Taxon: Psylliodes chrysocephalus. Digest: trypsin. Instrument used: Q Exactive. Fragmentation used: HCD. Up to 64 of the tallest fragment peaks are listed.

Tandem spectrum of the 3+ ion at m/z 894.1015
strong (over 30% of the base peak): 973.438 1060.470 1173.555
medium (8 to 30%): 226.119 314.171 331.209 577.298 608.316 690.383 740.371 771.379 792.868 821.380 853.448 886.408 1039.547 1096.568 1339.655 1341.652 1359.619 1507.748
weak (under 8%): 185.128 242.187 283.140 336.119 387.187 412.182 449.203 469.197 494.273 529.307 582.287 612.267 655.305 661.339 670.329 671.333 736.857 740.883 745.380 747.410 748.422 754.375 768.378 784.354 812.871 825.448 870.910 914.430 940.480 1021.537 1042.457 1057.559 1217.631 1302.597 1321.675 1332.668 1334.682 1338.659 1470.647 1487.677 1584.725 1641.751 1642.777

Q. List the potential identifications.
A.
* LKDGYLYSVGPQGEISSDYNYGVR (high, 99%)

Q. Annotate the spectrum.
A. y9 at 1060.470 | y8 at 973.438 | y10 at 1173.555 | y12 at 1359.619 | y6 at 771.379 | b9 at 1039.547 | y7 at 886.408 | y14^2 at 792.868 | y15^2 at 821.380 | b7 at 853.448 | b10 at 1096.568 | b6 at 690.383 | y5 at 608.316 | b5 at 577.298 | b14 at 1507.748 | y3 at 331.209 | int. PQ at 226.119 | int. GPQ at 283.140 | y11 at 1302.597 | int. DGY at 336.119 | b8 at 940.480 | int. DGYL at 449.203 | b14^2 at 754.375 | b9-H2O at 1021.537 | y4 at 494.273 | int. PQGE at 412.182 | b12 at 1321.675 | b2 at 242.187 | y15-NH3^2 at 812.871 | y14-NH3^2 at 784.354 | y9-H2O at 1042.457 | y15 at 1641.751 | int. GEIS at 387.187 | y13 at 1487.677 | a7 at 825.448 | y13-NH3 at 1470.647 | y17^2 at 914.430 | b12^2 at 661.339 | y14 at 1584.725 | y16^2 at 870.910